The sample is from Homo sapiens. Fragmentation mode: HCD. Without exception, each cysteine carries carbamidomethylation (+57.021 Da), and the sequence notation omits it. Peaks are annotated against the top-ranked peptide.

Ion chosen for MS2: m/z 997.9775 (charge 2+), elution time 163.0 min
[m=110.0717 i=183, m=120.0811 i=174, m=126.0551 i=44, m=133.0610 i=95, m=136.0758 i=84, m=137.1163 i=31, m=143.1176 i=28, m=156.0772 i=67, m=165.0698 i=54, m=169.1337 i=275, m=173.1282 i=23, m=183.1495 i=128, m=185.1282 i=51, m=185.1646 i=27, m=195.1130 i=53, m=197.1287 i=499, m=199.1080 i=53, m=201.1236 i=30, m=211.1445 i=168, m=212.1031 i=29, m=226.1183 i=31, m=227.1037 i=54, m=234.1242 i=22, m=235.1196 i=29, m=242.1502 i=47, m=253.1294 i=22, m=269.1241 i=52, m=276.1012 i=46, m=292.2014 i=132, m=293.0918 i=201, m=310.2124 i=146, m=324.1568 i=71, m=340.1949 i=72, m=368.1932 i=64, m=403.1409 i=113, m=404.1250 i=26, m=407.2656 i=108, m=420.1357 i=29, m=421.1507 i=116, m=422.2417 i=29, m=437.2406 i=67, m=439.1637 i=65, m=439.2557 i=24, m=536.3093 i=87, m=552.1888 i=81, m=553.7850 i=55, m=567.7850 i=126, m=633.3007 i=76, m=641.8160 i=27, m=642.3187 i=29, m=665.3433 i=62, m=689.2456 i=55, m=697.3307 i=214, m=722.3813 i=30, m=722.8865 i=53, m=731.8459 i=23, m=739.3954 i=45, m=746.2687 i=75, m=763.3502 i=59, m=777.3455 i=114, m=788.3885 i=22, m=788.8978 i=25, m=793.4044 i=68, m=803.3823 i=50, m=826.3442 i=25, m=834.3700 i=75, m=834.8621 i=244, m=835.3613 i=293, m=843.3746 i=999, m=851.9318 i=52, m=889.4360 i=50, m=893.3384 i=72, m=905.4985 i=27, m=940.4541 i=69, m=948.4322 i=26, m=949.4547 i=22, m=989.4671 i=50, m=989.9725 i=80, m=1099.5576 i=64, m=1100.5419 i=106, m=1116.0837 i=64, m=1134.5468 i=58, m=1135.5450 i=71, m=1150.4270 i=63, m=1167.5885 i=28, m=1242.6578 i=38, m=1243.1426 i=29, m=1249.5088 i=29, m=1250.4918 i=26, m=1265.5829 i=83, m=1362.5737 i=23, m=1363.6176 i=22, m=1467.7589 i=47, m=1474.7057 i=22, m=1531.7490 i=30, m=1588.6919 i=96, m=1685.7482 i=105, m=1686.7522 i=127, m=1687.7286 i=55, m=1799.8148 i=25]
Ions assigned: 133.0610 [y1], 293.0918 [y2], 421.1507 [y3], 552.1888 [y4], 689.2456 [y5], 746.2687 [y6], 893.3384 [y7], 1150.4270 [y9], 1249.5088 [y10], 1362.5737 [y11], 1588.6919 [y13], 1685.7482 [y14], 843.3746 [y14(2+)], 948.4322 [y16(2+)], 197.1287 [b2], 310.2124 [b3], 407.2656 [b4], 722.3813 [b13(2+)], 851.9318 [b15(2+)], 403.1409 [y3-18], 404.1250 [y3-17], 834.3700 [y14-18(2+)], 834.8621 [y14-17(2+)], 292.2014 [b3-18], 169.1337 [a2], 989.4671 [precursor-17(2+)], 183.1495 [internal-PL-28], 195.1130 [internal-PP], 199.1080 [internal-PE-28], 211.1445 [internal-PL], 227.1037 [internal-PE], 324.1568 [internal-PPE], 420.1357 [internal-MQC], 437.2406 [internal-LPPE], 439.2557 [internal-PELV], 536.3093 [internal-PPELV], 110.0717 [H immonium], 120.0811 [F immonium], 835.3613 [y14-17(2+)+i], 989.9725 [precursor-17(2+)+i], 1686.7522 [y14+i]
Possible identities:
1. VPLPPELVEQFGHMQCN - almost certain
Elemental formula: C88H135N23O26S2; Monoisotopic mass: 1993.9390 Da; Bond coverage: 14 of 16; Protein's organism: Homo sapiens; Observed mass: 1993.940 Da